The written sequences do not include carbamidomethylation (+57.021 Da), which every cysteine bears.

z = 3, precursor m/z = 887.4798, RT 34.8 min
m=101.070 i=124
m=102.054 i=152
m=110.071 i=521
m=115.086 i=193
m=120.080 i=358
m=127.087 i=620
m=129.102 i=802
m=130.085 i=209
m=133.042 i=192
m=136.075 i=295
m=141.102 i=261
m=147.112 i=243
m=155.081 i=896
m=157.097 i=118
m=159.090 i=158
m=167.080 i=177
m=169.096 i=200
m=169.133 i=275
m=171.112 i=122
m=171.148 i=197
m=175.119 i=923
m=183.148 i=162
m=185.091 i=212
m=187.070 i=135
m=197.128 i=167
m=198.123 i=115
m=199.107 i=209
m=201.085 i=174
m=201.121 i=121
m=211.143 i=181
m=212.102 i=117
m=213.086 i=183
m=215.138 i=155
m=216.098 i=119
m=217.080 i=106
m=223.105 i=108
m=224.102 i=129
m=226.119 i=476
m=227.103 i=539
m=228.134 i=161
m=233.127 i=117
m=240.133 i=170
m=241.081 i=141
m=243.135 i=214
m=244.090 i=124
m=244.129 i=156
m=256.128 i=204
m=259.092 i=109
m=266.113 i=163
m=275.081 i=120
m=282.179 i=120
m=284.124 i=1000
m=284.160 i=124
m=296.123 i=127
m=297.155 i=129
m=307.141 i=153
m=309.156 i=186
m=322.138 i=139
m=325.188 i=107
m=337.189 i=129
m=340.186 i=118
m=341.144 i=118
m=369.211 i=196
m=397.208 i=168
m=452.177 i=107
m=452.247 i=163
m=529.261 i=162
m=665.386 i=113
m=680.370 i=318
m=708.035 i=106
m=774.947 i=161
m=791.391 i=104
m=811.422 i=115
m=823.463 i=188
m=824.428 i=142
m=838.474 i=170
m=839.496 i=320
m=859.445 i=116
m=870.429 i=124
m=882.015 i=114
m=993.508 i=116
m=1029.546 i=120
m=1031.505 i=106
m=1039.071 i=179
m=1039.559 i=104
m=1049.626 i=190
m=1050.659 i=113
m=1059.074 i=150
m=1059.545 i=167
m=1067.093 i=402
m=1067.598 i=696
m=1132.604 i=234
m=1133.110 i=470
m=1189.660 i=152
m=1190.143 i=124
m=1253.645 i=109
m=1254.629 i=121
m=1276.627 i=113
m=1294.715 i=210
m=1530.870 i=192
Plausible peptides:
#1 GPELMGPSESKPRGTSPLPAGQVLVR [90%]
PTMs: none; Calculated monoisotopic mass: 2659.4116 Da; Precursor error: +2.3 ppm; Backbone bonds with an ion: 6 of 25; Observed mass: 2659.418 Da
Peaks accounted for: 284.124 (b(3)), 175.119 (y(1)), 155.081 (b(2)), 1067.598 (y(21)^2 13C), 127.087 (a(2)), 226.119 (int(PAG)), 1133.110 (y(22)^2 13C), 1067.093 (y(21)^2), 1132.604 (y(22)^2), 256.128 (a(3)), 369.211 (a(4)), 1530.870 (y(15)-NH3), 397.208 (b(4)), 266.113 (b(3)-H2O), 529.261 (int(PSESK)), 102.054 (immonium E), 101.070 (immonium Q), 282.179 (int(LPA)), 340.186 (int(PEL)), 882.015 (y(17)^2)

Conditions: Sample details: run type: standard. Fragmentation used: HCD. Sample: chemically synthesised peptides.